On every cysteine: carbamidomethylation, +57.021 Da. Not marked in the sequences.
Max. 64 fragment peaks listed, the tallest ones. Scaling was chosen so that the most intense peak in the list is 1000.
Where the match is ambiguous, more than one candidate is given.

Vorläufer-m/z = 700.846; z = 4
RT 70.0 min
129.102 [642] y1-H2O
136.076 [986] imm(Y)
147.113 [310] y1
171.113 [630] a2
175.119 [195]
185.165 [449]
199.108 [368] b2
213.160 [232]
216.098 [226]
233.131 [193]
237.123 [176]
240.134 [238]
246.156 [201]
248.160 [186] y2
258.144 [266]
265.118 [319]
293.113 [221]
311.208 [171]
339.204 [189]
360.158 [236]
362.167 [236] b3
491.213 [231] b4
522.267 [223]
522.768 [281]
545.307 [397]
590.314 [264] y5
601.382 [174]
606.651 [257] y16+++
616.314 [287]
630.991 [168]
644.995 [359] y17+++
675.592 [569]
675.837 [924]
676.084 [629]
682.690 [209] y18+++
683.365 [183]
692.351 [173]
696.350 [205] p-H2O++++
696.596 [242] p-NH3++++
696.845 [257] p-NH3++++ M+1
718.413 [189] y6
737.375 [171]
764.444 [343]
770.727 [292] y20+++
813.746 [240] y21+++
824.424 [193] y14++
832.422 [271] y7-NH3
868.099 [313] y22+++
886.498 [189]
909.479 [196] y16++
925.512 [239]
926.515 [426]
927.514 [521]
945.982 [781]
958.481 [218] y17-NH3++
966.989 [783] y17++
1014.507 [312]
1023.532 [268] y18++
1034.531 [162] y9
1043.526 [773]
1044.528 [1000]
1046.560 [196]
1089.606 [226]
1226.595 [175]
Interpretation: TPYETYLN(deam)GLDKQEIANMKDVQTK [confident, 98%]
Formula: C122H194N30O43S
Calculated mass: 2799.3637 Da
Intensity explained: 40%
Cleavages seen: 12 of 23

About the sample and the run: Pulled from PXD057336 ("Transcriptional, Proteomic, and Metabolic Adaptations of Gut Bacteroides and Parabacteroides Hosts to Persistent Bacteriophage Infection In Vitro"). The protease here was trypsin. Measured on Orbitrap Exploris 480 (HCD).